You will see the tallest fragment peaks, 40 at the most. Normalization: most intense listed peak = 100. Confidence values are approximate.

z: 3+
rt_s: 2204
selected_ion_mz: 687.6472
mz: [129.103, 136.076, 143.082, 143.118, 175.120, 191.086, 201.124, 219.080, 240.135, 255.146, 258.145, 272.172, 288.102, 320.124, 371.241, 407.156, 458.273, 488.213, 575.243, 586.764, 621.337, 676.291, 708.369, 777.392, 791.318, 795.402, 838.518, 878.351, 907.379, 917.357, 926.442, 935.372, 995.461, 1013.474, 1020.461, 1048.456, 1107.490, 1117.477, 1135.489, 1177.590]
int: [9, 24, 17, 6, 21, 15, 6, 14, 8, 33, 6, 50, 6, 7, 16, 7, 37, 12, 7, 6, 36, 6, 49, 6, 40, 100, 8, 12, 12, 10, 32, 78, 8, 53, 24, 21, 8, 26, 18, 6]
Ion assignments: y1 = 175.12; y2 = 272.17; y3 = 371.24; y4 = 458.27; y5 = 621.34; y6 = 708.37; y7 = 795.40; y8 = 926.44; y9 = 1013.47; b4 = 488.21; b5 = 575.24; b6 = 676.29; b7 = 791.32; b8 = 878.35; b9 = 935.37; b10 = 1048.46; b11 = 1135.49; y2-NH3 = 255.15; y7-H2O = 777.39; y9-H2O = 995.46; b9-H2O = 917.36; b11-H2O = 1117.48; a9 = 907.38; a10 = 1020.46; a11 = 1107.49; int. SM-CO = 191.09; int. LS = 201.12; int. SM = 219.08; int. SGL-H2O = 240.14; int. SGL = 258.15; imm Y = 136.08
Shortlist:
#1 SRDESTDSGLSMSSYSVPR (prob. 99%)
Formula: C82H133N25O35S
Calculated monoisotopic mass: 2059.9117 Da
Precursor mass error: +3.9 ppm
Share of listed intensity explained: 92%
Backbone bonds with an ion: 15 of 18
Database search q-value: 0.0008
From protein: Transcriptional coactivator YAP1 (YAP1, P46937)
Neutral mass: 2059.920 Da
Order not shown by the fragments: S1-E4

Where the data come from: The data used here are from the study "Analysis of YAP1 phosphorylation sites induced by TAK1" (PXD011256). organism=Homo sapiens. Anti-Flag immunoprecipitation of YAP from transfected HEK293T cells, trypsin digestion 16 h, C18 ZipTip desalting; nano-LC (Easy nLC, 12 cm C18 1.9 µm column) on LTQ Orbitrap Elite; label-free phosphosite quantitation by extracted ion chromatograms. Proteolytic enzyme: trypsin. Tandem mass spectra were obtained on LTQ Orbitrap Elite by means of HCD fragmentation.